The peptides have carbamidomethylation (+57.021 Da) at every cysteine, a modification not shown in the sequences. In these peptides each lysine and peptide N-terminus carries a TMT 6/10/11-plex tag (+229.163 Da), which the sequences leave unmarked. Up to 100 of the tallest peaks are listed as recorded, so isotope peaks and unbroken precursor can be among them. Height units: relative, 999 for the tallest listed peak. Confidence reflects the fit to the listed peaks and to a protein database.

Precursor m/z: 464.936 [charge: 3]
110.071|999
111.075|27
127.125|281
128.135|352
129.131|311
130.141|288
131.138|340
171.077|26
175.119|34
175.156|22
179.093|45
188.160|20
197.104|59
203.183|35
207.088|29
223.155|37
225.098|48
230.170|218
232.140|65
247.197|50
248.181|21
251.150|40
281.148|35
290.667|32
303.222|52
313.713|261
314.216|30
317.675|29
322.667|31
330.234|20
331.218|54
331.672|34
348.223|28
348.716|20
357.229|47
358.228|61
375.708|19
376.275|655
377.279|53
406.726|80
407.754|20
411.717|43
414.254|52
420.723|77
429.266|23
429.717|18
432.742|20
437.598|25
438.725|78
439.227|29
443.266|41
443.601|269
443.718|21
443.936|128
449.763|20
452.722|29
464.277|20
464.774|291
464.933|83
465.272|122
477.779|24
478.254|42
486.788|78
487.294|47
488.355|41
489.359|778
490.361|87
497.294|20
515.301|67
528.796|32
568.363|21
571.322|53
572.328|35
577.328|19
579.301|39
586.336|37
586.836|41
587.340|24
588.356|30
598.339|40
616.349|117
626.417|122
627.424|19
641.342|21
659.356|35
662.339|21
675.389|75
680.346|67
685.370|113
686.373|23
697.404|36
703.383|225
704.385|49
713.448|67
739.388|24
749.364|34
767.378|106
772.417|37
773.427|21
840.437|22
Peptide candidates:
  TM[+15.9949]TTSHLK [very high, 99%]
Molecular formula: C54[13C]8H107N13[15N]2O18S
Calculated monoisotopic mass: 1391.7848 Da
Share of listed intensity explained: 76%
Bond coverage: 7 of 7
Fragment ions: H immonium = 110.071, y2 = 489.359, y1 = 376.275, reporter = 128.135, reporter = 131.138, reporter = 129.131, reporter = 130.141, reporter = 127.125, parent-CH4SO+++ = 443.601, y3++ = 313.713, b5-CH4SO = 703.383, tag ion = 230.170, parent-CH4SO+++ M+1 = 443.936, parent+++ M+1 = 465.272, y3 = 626.417, b4-CH4SO = 616.349, b5 = 767.378, y2 M+1 = 490.361, parent+++ = 464.933, b3-CH4SO = 515.301, y4 = 713.448, b4 = 680.346, int SH-CO = 197.104, b1 = 331.218, y1 M+1 = 377.279, a1 = 303.222, b2-CH4SO = 414.254, b5-CH4SO M+1 = 704.385, int SH = 225.098, y4++ = 357.229, b2 = 478.254, int HL = 251.150, b3 = 579.301, int HL-CO = 223.155, b5-H2O = 749.364, y3++ M+1 = 314.216, int SH-H2O = 207.088, int TSHL = 439.227, b6++ = 452.722, y4-H2O++ = 348.223, H immonium M+1 = 111.075, a5 = 739.388, b6-CH4SO = 840.437, b4-H2O = 662.339, b6-H2O++ = 443.718, y6-NH3++ = 449.763, y5++ = 407.754, y4-NH3++ = 348.716, y3 M+1 = 627.424

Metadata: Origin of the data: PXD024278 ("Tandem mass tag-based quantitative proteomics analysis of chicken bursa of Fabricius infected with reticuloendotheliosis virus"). The analysed material came from Gallus gallus. Sample details: strain: specific-pathogen-free chicken; material: bursa of Fabricius; fraction: 8. Cleaved with trypsin. The instrument was Q Exactive Plus, and the fragmentation method was HCD.